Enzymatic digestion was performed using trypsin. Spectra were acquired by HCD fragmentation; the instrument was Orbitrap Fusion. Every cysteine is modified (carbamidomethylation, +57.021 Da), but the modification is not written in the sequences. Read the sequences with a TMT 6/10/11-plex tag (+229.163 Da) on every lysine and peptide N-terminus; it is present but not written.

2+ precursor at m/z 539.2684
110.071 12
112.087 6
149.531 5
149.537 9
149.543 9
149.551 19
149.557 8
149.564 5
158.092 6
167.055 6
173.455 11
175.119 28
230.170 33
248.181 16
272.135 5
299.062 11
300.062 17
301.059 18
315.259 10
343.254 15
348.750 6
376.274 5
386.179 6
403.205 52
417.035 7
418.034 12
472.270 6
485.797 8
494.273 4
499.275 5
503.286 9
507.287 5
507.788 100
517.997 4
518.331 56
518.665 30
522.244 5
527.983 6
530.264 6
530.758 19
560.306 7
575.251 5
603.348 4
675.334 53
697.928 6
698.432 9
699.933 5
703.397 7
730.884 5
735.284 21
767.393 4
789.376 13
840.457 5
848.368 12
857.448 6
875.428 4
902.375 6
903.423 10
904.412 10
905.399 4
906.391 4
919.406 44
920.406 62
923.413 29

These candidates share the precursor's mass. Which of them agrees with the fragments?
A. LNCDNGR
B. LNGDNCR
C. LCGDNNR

LCGDNNR, labeled C. A count of matched b and y ions gives 4 for A, 4 for B and 10 for C.

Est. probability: 99%
Matched peaks: 112.09 = Imm-R-17, 158.09 = y1-17, 175.12 = y1, 230.17 = whole tag, 272.14 = y2-17, 315.26 = a1, 343.25 = b1, 386.18 = y3-17, 403.21 = y3, 503.29 = b2, 530.26 = precursor-18(2+), 530.76 = precursor-17(2+), 560.31 = b3, 575.25 = y5, 675.33 = b4, 735.28 = y6, 789.38 = b5, 875.43 = a6, 903.42 = b6